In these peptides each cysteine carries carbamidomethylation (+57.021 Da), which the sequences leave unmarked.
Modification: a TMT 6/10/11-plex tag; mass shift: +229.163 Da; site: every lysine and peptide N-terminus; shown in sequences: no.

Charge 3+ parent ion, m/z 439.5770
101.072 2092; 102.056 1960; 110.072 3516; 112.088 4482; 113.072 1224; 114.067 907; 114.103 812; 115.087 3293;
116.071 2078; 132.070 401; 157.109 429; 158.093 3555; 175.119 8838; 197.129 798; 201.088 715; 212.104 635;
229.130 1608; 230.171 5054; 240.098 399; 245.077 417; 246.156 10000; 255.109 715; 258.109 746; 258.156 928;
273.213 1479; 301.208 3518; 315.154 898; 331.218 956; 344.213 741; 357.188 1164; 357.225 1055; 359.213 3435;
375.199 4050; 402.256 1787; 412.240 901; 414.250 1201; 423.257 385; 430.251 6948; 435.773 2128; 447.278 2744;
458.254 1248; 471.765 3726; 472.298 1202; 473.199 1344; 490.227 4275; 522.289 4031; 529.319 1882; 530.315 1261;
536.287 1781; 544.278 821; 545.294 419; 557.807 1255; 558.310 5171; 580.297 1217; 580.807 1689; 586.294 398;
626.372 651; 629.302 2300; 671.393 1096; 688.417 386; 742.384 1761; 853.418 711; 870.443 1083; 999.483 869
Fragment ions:
mz,ion
175.119,y1+ +R
246.156,y2+ +A
375.199,y3+ +E
490.227,y4+ +D
301.208,b1+ +A
430.251,b2+ +E
558.310,b3+ +Q
671.393,b4+ +L
414.250,b5++ +R
471.765,b6++ +D
536.287,b7++ +E
157.109,y1-H2O+
158.093,y1-NH3+
229.130,y2-NH3+
357.188,y3-H2O+
473.199,y4-NH3+
629.302,y5-NH3+
315.154,y5-NH3++
742.384,y6-NH3+
870.443,y7-NH3+
999.483,y8-NH3+
412.240,b2-H2O+
273.213,a1+
402.256,a2+
530.315,a3+
201.088,int(EA)
240.098,int(EQ-H2O)
245.077,int(DE)
258.109,int(EQ)
101.072,immonium Q
102.056,immonium E
112.088,immonium R-NH3
230.171,intact tag
Putative peptide: AEQLRDEAR
Probability: 99%
Next best: -
Monoisotopic mass: 1315.7047 Da
Error: +3.4 ppm
Explained intensity: 67%
Bonds covered: 8 of 8
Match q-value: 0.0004
Protein's organism: Mus musculus
Precursor neutral mass: 1315.709 Da

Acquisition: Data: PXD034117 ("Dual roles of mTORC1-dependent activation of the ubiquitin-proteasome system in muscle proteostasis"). Sample species: Mus musculus. Recorded for this sample: material: skeletal muscle. Protease for the digest: trypsin. Acquisition instrument: Q Exactive HF.